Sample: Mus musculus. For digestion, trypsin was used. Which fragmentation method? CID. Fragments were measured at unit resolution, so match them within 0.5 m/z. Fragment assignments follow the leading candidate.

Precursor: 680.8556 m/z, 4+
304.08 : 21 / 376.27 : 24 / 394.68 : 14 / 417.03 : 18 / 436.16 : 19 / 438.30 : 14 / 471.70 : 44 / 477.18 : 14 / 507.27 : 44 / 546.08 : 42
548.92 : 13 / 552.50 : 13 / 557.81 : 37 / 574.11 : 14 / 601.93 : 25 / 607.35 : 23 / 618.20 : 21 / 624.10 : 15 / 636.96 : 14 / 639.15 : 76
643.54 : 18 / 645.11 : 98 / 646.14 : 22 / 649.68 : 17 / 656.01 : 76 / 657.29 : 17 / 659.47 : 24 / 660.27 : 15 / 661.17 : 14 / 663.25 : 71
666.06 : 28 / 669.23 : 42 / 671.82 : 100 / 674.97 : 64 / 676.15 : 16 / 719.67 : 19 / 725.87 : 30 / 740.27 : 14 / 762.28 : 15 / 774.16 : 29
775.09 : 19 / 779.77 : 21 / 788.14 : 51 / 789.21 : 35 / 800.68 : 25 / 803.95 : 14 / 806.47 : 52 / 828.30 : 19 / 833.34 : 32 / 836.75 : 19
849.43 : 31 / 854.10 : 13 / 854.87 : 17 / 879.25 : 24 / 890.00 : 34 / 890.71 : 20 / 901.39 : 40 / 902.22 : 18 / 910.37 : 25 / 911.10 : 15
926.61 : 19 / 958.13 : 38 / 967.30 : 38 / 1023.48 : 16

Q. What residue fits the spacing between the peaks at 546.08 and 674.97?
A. Peak-to-peak difference 128.89; matches glutamate (E), residue mass 129.04.

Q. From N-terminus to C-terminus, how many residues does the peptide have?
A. It contains 22 residues.

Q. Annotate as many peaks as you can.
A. 304.08 (y2+ +ER), 417.03 (y3+ +I), 546.08 (y4+ +E), 674.97 (y5+ +E), 788.14 (y6+ +I), 394.68 (y6++), 803.95 (y13++), 890.00 (y15++ +AT), 774.16 (b5+), 836.75 (b14++), 910.37 (b15++ +F), 967.30 (b16++ +L), 1023.48 (b17++ +I), 901.39 (y7+ or b15-H2O++), 676.15 (y5+ iso1)

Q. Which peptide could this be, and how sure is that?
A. [TMT6plex]-MVISNPAATQSDIDFLIEEIER - 0.99

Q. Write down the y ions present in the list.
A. y2, y3, y4, y5, y6, y13 and y15.

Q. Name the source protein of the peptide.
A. Glutamate decarboxylase 1 (Gad1, P48318), residues 567 to 588.